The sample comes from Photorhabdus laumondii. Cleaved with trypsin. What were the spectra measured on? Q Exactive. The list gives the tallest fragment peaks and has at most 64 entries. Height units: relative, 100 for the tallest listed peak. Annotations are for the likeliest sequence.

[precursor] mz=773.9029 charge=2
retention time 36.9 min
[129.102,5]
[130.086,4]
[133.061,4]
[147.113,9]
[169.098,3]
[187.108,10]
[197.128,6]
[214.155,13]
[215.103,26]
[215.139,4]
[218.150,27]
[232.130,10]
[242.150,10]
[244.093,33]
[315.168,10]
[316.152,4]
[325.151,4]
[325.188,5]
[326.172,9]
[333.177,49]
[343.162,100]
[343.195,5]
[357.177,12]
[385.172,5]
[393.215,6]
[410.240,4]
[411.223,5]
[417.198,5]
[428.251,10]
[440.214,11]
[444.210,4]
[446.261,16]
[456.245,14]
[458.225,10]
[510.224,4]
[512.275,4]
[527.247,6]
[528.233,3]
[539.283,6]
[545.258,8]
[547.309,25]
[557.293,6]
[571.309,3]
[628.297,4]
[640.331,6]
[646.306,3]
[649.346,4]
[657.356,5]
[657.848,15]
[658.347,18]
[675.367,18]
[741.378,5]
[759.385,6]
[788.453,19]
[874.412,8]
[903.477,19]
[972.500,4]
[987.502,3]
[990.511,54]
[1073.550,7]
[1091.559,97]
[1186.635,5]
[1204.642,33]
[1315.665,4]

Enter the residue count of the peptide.
14 amino acid residues.

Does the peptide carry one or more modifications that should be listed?
Yes, deamidation on N12.

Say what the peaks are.
343.162: b3+ | 1091.559: y10+ | 990.511: y9+ | 333.177: y3+ | 244.093: internal DQ | 1204.642: y11+ | 218.150: y2+ | 215.103: b2+ | 547.309: y5+ | 903.477: y8+ | 788.453: y7+ | 658.347: y6-NH3+ | 675.367: y6+ | 446.261: y4+ | 657.848: y12-H2O++ | 456.245: b4+ | 214.155: internal QL-CO | 357.177: internal DQL | 242.150: internal QL | 428.251: y4-H2O+ | 187.108: a2+ | 458.225: internal DQLT | 315.168: a3+ | 147.113: y1+ | 1073.550: y10-H2O+ | 539.283: b5-H2O+ | 197.128: internal LT-H2O | 557.293: b5+ | 417.198: internal LTSD | 129.102: y1-H2O+ | 343.195: internal QLT | 325.188: internal QLT-H2O | 657.356: y6-H2O+ | 1186.635: y11-H2O+ | 1315.665: y12-NH3+ | 325.151: b3-H2O+ | 215.139: internal LT | 972.500: y9-H2O+ | 444.210: internal SDIQ | 316.152: y3-NH3+ | 130.086: y1-NH3+

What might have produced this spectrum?
  VDQLTSDIQTLN[Deamidated]AK, probability 99%

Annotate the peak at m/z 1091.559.
The m/z 1091.559 peak is y10+, meaning the last 10 residues (TSDIQTLNAK), charge 1+.

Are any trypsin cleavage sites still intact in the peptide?
No missed cleavages.

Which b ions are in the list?
b2, b3, b4 and b5.

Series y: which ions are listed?
y1, y2, y3, y4, y5, y6, y7, y8, y9, y10 and y11.